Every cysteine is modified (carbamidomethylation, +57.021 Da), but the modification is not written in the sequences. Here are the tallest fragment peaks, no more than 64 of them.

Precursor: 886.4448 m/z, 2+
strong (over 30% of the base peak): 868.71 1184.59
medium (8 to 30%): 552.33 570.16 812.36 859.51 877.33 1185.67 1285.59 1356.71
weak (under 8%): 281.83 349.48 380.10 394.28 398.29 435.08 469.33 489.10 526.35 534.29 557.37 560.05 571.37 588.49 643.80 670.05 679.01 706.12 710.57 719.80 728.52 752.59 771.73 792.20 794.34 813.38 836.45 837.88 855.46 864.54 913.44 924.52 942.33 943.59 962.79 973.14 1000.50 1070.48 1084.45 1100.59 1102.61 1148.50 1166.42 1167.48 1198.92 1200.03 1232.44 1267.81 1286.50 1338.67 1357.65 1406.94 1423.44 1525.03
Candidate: ATGSVATPSSTPGTAHTTK (confidence 99%)
Mods: none
Monoisotopic mass: 1770.8748 Da
Precursor error: +0.1 ppm
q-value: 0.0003
Peak assignments:
557.37 → y5+
812.36 → y8+
913.44 → y9+
1000.50 → y10+
1184.59 → y12+
1285.59 → y13+
1356.71 → y14+
679.01 → y14++
728.52 → y15++
588.49 → b7+
859.51 → b10+
794.34 → y8-H2O+
1070.48 → y11-NH3+
1338.67 → y14-H2O+
398.29 → b5-H2O+
570.16 → b7-H2O+
942.33 → b11-H2O+
877.33 → precursor-H2O++
813.38 → y8+ M+1
1185.67 → y12+ M+1
1357.65 → y14+ M+1

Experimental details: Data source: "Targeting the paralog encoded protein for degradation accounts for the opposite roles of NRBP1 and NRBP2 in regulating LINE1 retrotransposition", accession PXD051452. Species of origin: Homo sapiens. Recorded for this sample: strain: MCF-7; material: cells; extract: immunoprecipitate, in-gel trypsin digest. Digestion of the proteins employed trypsin. Low-resolution MS/MS; allow 0.5 m/z on fragment masses.